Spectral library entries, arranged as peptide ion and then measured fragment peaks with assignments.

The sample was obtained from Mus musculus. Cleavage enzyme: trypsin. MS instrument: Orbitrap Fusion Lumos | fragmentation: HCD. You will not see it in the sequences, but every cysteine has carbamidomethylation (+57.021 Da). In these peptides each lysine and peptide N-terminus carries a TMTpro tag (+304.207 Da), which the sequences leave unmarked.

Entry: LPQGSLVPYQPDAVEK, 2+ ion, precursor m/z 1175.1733
104.940 3
112.016 3
112.665 4
117.355 4
119.871 4
143.622 5
148.247 5
168.869 4
178.253 9
178.263 56
226.119 8 int PQ
230.170 14
283.140 7 int PQG
305.214 27 cleaved tag
352.162 7
376.619 6
389.182 15 int PYQ
390.305 36 a1
418.299 100 b1
451.321 25 y1
465.247 7
483.259 8 int PQGSL
554.328 6
580.363 23 y2
582.328 9 int PQGSLV
643.411 10 b3
679.437 9 y3
750.392 7
750.466 24 y4
787.466 17 b5
882.538 8 b6-H2O
900.550 21 b6
962.550 48 y6
973.824 7
999.617 26 b7
1118.784 6
1306.898 8
1350.727 15 y9
1351.729 29
1371.252 7
1621.138 7
1789.688 7
1909.411 7
Estimated confidence: 99%

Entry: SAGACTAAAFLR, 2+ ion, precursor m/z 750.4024
120.081 4 imm(F)
149.184 3
158.092 3 y1-NH3
175.119 22 y1
178.260 5
230.171 11
271.177 5 y2-NH3
305.215 7 cleaved tag
316.129 4
372.205 8
373.151 7
381.209 5
388.288 3
392.247 11 b1
417.709 3
418.246 4 y3-NH3
426.713 3
451.321 8
453.228 20
462.234 8
463.284 4 b2
479.747 4
497.752 8
506.309 4 y4
520.307 4 b3
565.364 8
574.312 3
577.346 3 y5
591.344 7 b4
648.385 5 y6
676.396 4
693.424 6
702.369 4
728.390 3
741.398 5 p-H2O^2
852.421 4 b6
887.454 3
909.468 5 y8
923.459 7 b7
930.492 10
958.487 8
980.499 4 y9
994.498 9 b8
1037.523 12 y10
1043.576 10
1065.536 10 b9
1071.574 4
1108.559 15 y11
1128.591 4
1195.592 9
1212.599 4 b10
1252.634 3
1268.624 3
1270.635 14
1298.646 4
1322.643 5
1324.653 7
1325.654 13
1339.663 54
1342.673 99
1343.675 100
1368.658 3
1369.666 3
1370.668 6
Estimated confidence: 99%

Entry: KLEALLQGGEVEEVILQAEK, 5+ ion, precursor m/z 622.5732
101.071 20 imm(Q)
102.055 16 imm(E)
158.964 6
178.257 19
178.267 9
183.112 5
187.071 5
195.076 7
212.103 32
213.087 8
225.123 7
229.118 10
231.098 15
240.134 6
242.150 10
259.093 8
281.679 6 y2-H2O^2
305.214 6 cleaved tag
323.708 15
358.160 9 int EVE
381.227 6 y4-H2O^2
387.737 6
388.239 8
415.760 6
420.242 22
429.257 24
429.758 28
438.263 7 y5-NH3^2
438.763 10
451.320 32 y1
471.767 6
480.284 10
490.326 27 b3^2
494.280 18
525.844 71 b4^2
533.326 82
562.351 6 y2-H2O
568.391 10
580.363 27 y2
581.884 8
582.386 82 b5^2
618.413 7
638.928 33 b6^2
646.410 100
651.400 41 y3
702.958 18 b7^2
731.969 6
759.979 8 b9^2
762.434 10 y4-NH3
774.469 41
775.473 42
779.459 11 y4
815.988 7 b10-NH3^2
824.501 30 b10^2
857.504 15
858.508 18
874.033 8 b11^2
875.514 6 y5-NH3
876.516 13
892.544 11 y5
987.557 8
1003.077 6 b13^2
1004.557 13
1005.555 24
Estimated confidence: 99%